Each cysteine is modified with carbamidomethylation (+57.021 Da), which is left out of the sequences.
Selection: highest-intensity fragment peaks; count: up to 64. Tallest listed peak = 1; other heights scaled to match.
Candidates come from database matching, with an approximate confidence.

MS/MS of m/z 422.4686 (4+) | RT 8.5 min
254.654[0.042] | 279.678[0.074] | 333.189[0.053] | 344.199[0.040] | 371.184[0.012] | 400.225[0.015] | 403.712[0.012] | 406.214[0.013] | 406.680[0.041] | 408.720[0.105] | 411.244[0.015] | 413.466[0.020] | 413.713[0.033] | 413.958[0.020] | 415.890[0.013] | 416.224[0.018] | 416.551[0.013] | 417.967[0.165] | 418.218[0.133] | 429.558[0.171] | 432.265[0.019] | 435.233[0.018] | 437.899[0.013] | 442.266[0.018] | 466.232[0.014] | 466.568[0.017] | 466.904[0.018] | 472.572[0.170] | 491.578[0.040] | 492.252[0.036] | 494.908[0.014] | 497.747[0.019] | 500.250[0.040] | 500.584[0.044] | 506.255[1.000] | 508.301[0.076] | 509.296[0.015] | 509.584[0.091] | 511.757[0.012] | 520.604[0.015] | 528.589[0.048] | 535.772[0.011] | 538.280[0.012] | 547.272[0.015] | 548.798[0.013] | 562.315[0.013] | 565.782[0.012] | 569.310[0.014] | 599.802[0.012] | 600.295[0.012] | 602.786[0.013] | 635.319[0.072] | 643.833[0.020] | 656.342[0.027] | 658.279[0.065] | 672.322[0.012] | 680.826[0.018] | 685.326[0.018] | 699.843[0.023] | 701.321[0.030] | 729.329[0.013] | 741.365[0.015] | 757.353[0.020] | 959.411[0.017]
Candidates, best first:
  GLTEAQRDEEVQRR - 0.98
Mods: none
Elemental formula: C67H115N25O26
Theoretical neutral mass: 1685.8445 Da
Precursor mass error: +0.5 ppm
Explained intensity: 63%
Backbone bonds with an ion: 8 of 13
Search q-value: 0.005
Protein's organism: Myxococcus xanthus
Residues the ladder does not order: G1-L2, A5-Q6, V11-R14
Fragment matches: y12^3+ = 506.255 | y10^3+ = 429.558 | y11^3+ = 472.572 | precursor-H2O^4+ = 417.967 | precursor-NH3^4+ = 418.218 | y6^2+ = 408.720 | y4^2+ = 279.678 | y10-NH3^2+ = 635.319 | y5^2+ = 344.199 | y11-NH3^2+ = 699.843 | y10^2+ = 643.833 | y7^2+ = 466.232 | y9-NH3^2+ = 599.802 | b6 = 600.295 | y8-NH3^2+ = 535.772

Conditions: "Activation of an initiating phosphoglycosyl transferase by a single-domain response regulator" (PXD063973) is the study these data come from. Species of origin: Myxococcus xanthus DK 1622. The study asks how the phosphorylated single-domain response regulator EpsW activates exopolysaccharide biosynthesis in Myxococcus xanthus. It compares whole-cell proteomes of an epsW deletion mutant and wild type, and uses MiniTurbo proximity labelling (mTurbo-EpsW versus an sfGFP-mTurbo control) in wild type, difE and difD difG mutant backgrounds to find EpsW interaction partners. Experimental condition: strain: DK1622 background; material: cells. Enzyme used for proteolysis: trypsin. The instrument in this experiment was Orbitrap Exploris 480; ions were fragmented by HCD.